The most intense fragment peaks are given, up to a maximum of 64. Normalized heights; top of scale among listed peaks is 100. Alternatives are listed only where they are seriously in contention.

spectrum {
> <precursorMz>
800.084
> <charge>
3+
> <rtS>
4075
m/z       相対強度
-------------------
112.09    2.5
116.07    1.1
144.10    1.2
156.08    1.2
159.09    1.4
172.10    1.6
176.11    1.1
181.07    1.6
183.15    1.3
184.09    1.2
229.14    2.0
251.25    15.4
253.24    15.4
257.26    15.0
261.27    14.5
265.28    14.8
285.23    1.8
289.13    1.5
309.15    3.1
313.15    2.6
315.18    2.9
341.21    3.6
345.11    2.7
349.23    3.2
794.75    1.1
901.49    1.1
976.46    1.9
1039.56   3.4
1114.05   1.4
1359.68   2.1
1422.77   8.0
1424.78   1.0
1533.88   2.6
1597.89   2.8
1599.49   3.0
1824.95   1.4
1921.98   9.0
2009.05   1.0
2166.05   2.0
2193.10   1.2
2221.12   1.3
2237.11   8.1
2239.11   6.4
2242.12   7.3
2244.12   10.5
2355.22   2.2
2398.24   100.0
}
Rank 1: (tmtpro)-GDGAAAGGDGLGRPLGPTPSQSR
Probability correct: 60%
Could also be: anything else, probability 40%
Measured neutral mass: 2397.230 Da
Annotated peaks:
976.46	b9+
1039.56	y10+
1359.68	b13+
1422.77	y14+
1824.95	b18+
1921.98	b19+
2009.05	b20+
2398.24	p+

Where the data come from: The specimen is from Cricetulus griseus. Sample conditions: run type: fraction series; strain: CHO-K1 GS; material: cells; extract: tryptic peptides, high pH reversed-phase fraction; fraction: fraction 2. Digestion protease: trypsin. Acquired on timsTOF Pro.